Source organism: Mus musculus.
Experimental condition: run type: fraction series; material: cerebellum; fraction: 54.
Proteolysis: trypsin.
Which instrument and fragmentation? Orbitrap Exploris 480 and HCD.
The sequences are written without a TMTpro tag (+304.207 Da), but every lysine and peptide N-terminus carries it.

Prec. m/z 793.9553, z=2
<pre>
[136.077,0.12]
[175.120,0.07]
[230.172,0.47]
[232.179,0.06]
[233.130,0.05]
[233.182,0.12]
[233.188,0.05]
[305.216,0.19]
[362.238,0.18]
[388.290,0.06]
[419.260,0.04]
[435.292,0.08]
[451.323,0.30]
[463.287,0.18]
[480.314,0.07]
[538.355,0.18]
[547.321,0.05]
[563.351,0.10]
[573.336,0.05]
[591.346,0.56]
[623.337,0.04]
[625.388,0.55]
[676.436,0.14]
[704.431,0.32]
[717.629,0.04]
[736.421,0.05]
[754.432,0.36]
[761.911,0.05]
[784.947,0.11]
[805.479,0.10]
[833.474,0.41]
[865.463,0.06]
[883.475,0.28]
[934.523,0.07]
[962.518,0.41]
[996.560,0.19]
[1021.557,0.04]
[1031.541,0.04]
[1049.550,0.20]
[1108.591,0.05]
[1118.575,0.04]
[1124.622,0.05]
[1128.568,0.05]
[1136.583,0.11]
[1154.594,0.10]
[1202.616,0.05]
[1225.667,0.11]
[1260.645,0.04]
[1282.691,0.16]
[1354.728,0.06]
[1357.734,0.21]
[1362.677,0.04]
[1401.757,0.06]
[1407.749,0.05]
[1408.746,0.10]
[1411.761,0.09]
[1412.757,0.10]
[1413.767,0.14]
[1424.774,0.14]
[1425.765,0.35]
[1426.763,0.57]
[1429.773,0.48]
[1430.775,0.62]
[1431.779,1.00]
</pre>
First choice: GTQLEESSK - 0.99
PTMs: only the fixed ones
Error: +9.6 ppm
Share of listed intensity explained: 49%
Taxon: Mus musculus
Precursor neutral mass: 1585.896 Da
Order taken from the database: none
Peak identities: 305.216 = cleaved tag; 362.238 = b1; 435.292 = a2; 451.323 = y1; 463.287 = b2; 538.355 = y2; 563.351 = a3; 573.336 = b3-H2O; 591.346 = b3; 625.388 = y3; 676.436 = a4; 704.431 = b4; 736.421 = y4-H2O; 754.432 = y4; 784.947 = p-H2O++; 805.479 = a5; 833.474 = b5; 865.463 = y5-H2O; 883.475 = y5; 934.523 = a6; 962.518 = b6; 996.560 = y6; 1021.557 = a7; 1031.541 = b7-H2O; 1049.550 = b7; 1108.591 = a8; 1118.575 = b8-H2O; 1124.622 = y7; 1136.583 = b8; 1225.667 = y8